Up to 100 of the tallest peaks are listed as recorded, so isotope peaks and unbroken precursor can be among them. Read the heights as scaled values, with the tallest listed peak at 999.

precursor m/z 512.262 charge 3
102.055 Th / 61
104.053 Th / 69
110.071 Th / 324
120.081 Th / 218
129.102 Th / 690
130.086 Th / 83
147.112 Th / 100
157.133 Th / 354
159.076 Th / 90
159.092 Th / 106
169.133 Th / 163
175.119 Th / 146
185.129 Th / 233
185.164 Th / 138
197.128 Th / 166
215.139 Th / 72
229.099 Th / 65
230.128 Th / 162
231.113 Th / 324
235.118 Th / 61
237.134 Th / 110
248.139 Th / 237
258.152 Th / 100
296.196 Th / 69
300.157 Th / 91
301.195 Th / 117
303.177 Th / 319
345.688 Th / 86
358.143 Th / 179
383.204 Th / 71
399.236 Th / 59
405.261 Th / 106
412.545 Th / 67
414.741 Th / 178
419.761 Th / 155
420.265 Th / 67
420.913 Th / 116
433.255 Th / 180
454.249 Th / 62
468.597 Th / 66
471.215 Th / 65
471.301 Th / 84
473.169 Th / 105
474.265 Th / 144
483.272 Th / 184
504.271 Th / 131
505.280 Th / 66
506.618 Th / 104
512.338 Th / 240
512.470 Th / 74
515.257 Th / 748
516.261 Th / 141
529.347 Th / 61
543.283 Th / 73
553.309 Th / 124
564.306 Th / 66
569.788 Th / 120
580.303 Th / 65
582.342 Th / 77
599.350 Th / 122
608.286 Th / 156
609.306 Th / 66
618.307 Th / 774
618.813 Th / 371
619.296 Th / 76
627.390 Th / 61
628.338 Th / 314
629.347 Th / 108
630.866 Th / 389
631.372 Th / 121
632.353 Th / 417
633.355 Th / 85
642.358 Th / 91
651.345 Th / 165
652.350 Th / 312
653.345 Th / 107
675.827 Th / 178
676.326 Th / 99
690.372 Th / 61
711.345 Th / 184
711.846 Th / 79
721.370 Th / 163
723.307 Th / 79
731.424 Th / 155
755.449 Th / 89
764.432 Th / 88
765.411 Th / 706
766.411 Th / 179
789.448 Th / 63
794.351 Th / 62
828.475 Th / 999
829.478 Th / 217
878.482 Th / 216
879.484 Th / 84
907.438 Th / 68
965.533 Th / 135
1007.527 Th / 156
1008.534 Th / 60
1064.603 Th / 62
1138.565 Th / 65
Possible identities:
  IADPMELHLPDAGR (near certain)
Modifications: none
Formula: C66H107N19O21S
Calculated monoisotopic mass: 1533.7610 Da
Share of listed intensity explained: 38%
Backbone bonds with an ion: 11 of 13
Protein match: DUF58 domain-containing protein (Amuc_1780, B2UMP2)
Location: 210-223
Taxon: Akkermansia muciniphila
Observed mass: 1533.764 Da
Assigned peaks: 175.119 y1; 303.177 y3; 515.257 y5; 628.338 y6; 383.204 y7^2; 878.482 y8; 1007.527 y9; 504.271 y9^2; 1138.565 y10; 569.788 y10^2; 618.307 y11^2; 412.545 y11^3; 675.827 y12^2; 711.345 y13^2; 185.129 b2; 300.157 b3; 907.438 b8; 609.306 y11-18^2; 157.133 a2; 358.143 internal PME; 473.169 internal DPME; 608.286 internal PMELH; 721.370 internal PMELHL; 102.055 Imm-E; 104.053 Imm-M; 110.071 Imm-H; 516.261 y5 iso1; 618.813 y11^2 iso1; 629.347 y6 iso1; 676.326 y12^2 iso1; 711.846 y13^2 iso1; 879.484 y8 iso1; 1008.534 y9 iso1
Probably mixed in: QFPVVHPVCAVALR (3+), giving 529.347 y5; 632.353 y6; 731.424 y7; 828.475 y8; 965.533 y9; 1064.603 y10

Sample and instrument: Sample species: Akkermansia muciniphila ATCC BAA-835. Protease: trypsin. The mass spectrometer used was Orbitrap Exploris 480, with HCD as the fragmentation method.